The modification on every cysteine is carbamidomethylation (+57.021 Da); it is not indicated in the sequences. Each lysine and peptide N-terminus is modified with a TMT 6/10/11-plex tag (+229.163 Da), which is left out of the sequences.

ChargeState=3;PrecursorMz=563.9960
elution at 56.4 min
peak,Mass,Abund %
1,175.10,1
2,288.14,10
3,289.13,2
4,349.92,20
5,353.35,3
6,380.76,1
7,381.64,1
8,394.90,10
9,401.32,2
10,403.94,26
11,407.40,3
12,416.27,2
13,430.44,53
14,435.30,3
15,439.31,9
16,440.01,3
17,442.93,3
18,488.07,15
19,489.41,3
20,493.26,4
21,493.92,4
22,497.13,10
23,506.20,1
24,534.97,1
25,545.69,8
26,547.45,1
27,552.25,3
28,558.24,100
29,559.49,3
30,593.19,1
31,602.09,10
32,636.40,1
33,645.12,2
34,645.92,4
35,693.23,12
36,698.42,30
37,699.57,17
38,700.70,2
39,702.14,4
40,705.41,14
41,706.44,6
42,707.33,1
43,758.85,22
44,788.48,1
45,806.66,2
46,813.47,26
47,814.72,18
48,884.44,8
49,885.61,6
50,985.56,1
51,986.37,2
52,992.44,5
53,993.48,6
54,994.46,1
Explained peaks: 175.10 y1 +R; 288.14 y2 +L; 401.32 y3 +L; 698.42 y6 +PLS; 349.92 y6^2; 813.47 y7 +D; 407.40 y7^2; 884.44 y8 +A; 442.93 y8^2; 493.26 y9^2 +T; 705.41 b5; 403.94 b6^2 +T; 439.31 b7^2 +A; 992.44 b8 +D; 497.13 b8^2; 545.69 b9^2 +P; 758.85 b13^2; 430.44 b7-H2O^2; 602.09 b10^2 or y11^2; 699.57 y6 isotope; 706.44 b5 isotope
Top candidate: SVAAFTADPLSLLR, 99%
Modified residues: only the fixed ones; Molecular formula: C74[13C]4H129N18[15N]O22; Calculated mass: 1688.9664 Da; Explained intensity: 57%; Taxon: Homo sapiens; Precursor neutral mass: 1688.966 Da; Order not shown by the fragments: S1-F5, L10-S11

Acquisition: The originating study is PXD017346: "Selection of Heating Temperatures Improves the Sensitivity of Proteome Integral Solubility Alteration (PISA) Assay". Origin (species): Homo sapiens. The sample: material: cell line lysate. Protease: trypsin. Mass spectrometer: Orbitrap Fusion. Fragmentation method: CID. Fragment tolerance: 0.5 m/z.